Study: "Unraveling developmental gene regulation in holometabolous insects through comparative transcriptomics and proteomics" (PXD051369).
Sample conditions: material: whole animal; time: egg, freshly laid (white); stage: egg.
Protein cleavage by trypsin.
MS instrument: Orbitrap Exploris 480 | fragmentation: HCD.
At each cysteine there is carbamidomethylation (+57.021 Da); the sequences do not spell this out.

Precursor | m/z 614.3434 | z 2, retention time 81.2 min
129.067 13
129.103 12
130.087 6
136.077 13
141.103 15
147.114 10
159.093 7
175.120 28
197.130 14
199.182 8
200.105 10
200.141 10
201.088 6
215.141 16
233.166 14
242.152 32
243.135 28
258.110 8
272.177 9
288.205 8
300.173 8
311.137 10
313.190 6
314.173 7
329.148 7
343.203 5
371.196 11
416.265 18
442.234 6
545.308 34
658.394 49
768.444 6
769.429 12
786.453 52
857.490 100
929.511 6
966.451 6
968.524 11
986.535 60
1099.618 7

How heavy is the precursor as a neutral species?
Neutral mass: 1226.672 Da; formula: (m/z − 1.00728) × 2.

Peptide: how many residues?
11 amino acid residues.

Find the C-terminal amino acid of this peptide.
That is arginine (R).

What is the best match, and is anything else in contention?
GALEAQLEQLR, almost certain

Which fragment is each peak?
y1 (175.120); y2 (288.205); y3 (416.265); y4 (545.308); y5 (658.394); y6 (786.453); y7 (857.490); y8 (986.535); y9 (1099.618); b2 (129.067); b3 (242.152); b4 (371.196); b5 (442.234); y6-18 (768.444); y6-17 (769.429); y8-18 (968.524); a4 (343.203); internal AQ (200.105); internal EA (201.088); internal LE-28 (215.141); internal LE (243.135); internal EQ (258.110); internal EAQ-18 (311.137); internal AQL (313.190); internal ALE (314.173); internal EAQ (329.148)

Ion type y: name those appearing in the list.
y1, y2, y3, y4, y5, y6, y7, y8 and y9.

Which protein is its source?
Kinesin-like protein (100144600, A1E129), residues 699 to 709.

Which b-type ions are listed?
b2, b3, b4 and b5.